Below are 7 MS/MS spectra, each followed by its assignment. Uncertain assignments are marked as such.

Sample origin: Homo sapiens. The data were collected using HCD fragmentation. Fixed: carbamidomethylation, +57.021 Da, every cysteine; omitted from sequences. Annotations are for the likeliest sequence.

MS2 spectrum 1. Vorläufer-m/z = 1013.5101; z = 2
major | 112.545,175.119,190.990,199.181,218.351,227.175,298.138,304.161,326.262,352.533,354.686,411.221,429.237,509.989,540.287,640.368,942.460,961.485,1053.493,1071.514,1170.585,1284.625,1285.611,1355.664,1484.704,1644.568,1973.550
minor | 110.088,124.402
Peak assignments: 175.119: y1 +R, 304.161: y2 +E, 540.287: y4 +HV, 942.460: y8, 1071.514: y9 +E, 1170.585: y10 +V, 1284.625: y11 +N, 1355.664: y12 +A, 1484.704: y13 +E, 227.175: b2 +LI, 429.237: b4 +DS, 1053.493: y9-18, 411.221: b4-18, 199.181: a2
Possible peptides: {"LIDSIEANVESSEVHVER": "almost certain, 99%"}
Chemical formula: C85H140N24O33
Precursor error: +2.1 ppm
Bonds covered: 11 of 17
Protein match: Syntaxin-12 (STX12, Q86Y82)
Order taken from the database: D3-S4, S11-V14, H15-V16

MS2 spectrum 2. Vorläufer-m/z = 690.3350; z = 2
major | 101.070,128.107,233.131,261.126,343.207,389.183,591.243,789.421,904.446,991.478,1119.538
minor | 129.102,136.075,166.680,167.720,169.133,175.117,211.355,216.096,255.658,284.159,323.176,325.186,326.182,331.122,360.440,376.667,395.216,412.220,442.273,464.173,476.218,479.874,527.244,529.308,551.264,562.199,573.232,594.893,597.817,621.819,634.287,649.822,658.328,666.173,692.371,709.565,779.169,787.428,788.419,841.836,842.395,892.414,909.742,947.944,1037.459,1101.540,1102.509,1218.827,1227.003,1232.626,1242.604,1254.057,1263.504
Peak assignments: 175.117: y1 +R, 343.207: y3 +PA, 442.273: y4 +V, 529.308: y5 +S, 692.371: y6 +Y, 789.421: y7 +P, 395.216: y7^2+, 904.446: y8 +D, 991.478: y9 +S, 1119.538: y10 +Q, 1232.626: y11 +L, 261.126: b2 +M[Oxidation]L, 389.183: b3 +Q, 476.218: b4 +S, 591.243: b5 +D, 1037.459: b9, 326.182: y3-17, 1101.540: y10-18, 1102.509: y10-17, 551.264: y10-18^2+, 325.186: b3-64, 412.220: b4-64, 527.244: b5-64, 573.232: b5-18, 233.131: a2, 658.328: precursor-64^2+, 216.096: int QS, 284.159: int SVP, 331.122: int QSD, 101.070: immonium Q, 136.075: immonium Y
Possible peptides: {"M[Oxidation]LQSDPYSVPAR": "almost certain, 99%"}
Chemical formula: C59H94N16O20S
Precursor error: +0.3 ppm
Bonds covered: 10 of 11
Protein match: Vinculin (VCL, P18206)
Order taken from the database: P10-A11

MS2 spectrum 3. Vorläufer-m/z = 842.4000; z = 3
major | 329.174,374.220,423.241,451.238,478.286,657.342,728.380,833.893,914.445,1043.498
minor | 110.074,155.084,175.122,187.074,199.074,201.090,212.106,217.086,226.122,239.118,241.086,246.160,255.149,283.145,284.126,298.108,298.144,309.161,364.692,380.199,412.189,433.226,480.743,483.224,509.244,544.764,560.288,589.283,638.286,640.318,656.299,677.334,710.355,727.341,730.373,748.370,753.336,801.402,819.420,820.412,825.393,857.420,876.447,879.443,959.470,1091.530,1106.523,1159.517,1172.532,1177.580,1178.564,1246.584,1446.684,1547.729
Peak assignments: 175.122: y1 +R, 246.160: y2 +A, 374.220: y3 +Q, 560.288: y5 +GE, 657.342: y6 +P, 329.174: y6^2+, 728.380: y7 +A, 364.692: y7^2+, 857.420: y8 +E, 914.445: y9 +G, 1043.498: y10 +Q[Deamidated], 201.090: b2 +AE, 640.318: y6-17, 155.084: int PG, 187.074: int Q[Deamidated]G, 226.122: int APG, 284.126: int PGE, 298.144: int AEP, 412.189: int PGEQ, 483.224: int PGEQA, 110.074: immonium H
Possible peptides: {"AEELPGSHAEPPVPAQ[Deamidated]GEAPGEQAR": "highly likely, 85%"}
Chemical formula: C107H165N31O40
Precursor error: -1.9 ppm
Bonds covered: 10 of 24
Protein match: Eukaryotic translation initiation factor 3 subunit B (EIF3B, P55884)
Order taken from the database: A1-E2, E3-A15, G21-E22

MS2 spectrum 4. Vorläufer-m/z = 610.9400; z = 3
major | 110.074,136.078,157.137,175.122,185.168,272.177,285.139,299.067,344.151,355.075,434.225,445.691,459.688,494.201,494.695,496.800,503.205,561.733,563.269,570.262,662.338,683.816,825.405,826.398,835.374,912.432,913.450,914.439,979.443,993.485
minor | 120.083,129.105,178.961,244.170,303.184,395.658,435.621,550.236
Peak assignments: 175.122: y1 +R, 303.184: y2 +Q, 434.225: y3 +M, 563.269: y4 +E, 662.338: y5 +V, 825.405: y6 +Y, 912.432: y7 +S, 110.074: immonium H, 136.078: immonium Y
Possible peptides: {"NIHEHCQSYVEMQR": "highly likely, 90%"}
Chemical formula: C75H115N25O25S2
Precursor error: +2.4 ppm
Bonds covered: 7 of 13
Protein match: SH3 and cysteine-rich domain-containing protein 3 (STAC3, Q96MF2)
Order taken from the database: N1-Q7

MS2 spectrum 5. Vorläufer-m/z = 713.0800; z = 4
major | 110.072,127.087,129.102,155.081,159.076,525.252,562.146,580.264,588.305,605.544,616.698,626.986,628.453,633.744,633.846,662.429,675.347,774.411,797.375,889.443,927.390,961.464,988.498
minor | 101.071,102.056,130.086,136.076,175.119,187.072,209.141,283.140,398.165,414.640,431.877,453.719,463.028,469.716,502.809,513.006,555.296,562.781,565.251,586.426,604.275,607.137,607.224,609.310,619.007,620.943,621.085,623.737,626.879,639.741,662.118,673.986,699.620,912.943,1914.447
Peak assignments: 175.119: y1 +R, 588.305: y5, 675.347: y6 +S, 774.411: y7 +V, 889.443: y8 +D, 988.498: y9 +V, 912.943: y17^2+, 961.464: y18^2+ +P, 155.081: b2 +PG, 283.140: b3 +Q, 398.165: b4 +D, 927.390: b8, 620.943: b17^3+, 127.087: a2, 101.071: immonium Q, 110.072: immonium H, 136.076: immonium Y
Possible peptides: {"PGQDTYQHPPKDSSGQHVDVSPTSQR with an M+1 precursor": "about even, 60%", "PGQDTYQ[Deamidated]HPPKDSSGQHVDVSPTSQR": "less likely, 30%"}
Protein match: Aconitate hydratase, mitochondrial (ACO2, Q99798)

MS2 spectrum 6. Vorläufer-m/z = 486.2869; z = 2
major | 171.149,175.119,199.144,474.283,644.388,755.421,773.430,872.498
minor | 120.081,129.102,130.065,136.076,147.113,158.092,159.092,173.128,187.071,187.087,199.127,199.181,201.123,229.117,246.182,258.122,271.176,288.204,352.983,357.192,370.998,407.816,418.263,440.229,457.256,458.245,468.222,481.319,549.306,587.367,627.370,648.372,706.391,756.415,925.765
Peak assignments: 175.119: y1 +R, 288.204: y2 +L, 474.283: y3 +W, 587.367: y4 +L, 644.388: y5 +G, 773.430: y6 +E, 872.498: y7 +V, 199.144: b2 +VV, 158.092: y1-17, 271.176: y2-17, 457.256: y3-17, 755.421: y6-18, 171.149: a2, 187.071: int EG, 201.123: int VE-28, 229.117: int VE, 357.192: int GLW, 159.092: immonium W
Possible peptides: {"VVEGLWLR": "almost certain, 99%"}
Chemical formula: C46H74N12O11
Precursor error: -0.8 ppm
Bonds covered: 7 of 7
Protein match: Sodium-coupled neutral amino acid transporter 7 (SLC38A7, Q9NVC3)
Order taken from the database: none

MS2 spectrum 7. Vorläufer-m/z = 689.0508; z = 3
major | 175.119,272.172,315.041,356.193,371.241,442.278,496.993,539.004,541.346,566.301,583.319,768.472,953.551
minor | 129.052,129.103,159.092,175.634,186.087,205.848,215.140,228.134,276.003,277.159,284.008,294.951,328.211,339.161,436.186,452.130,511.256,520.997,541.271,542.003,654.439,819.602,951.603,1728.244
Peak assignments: 175.119: y1 +R, 272.172: y2 +P, 371.241: y3 +V, 442.278: y4 +A, 541.346: y5 +V, 654.439: y6 +L, 768.472: y7 +N, 953.551: y9 +GQ, 228.134: b2 +LN, 356.193: b3 +Q, 583.319: b5 +QV, 566.301: b5-17, 186.087: int QG, 215.140: int TL, 159.092: immonium W
Possible peptides: {"LNQQVWTLQGQNLVAVPR with an M+1 precursor": "highly likely, 90%"}
Chemical formula: C92H150N28O26
Bonds covered: 11 of 17
Protein match: Interleukin-36 gamma (IL36G, Q9NZH8)
Order taken from the database: L1-N2, Q4-V5, W6-Q9, G10-Q11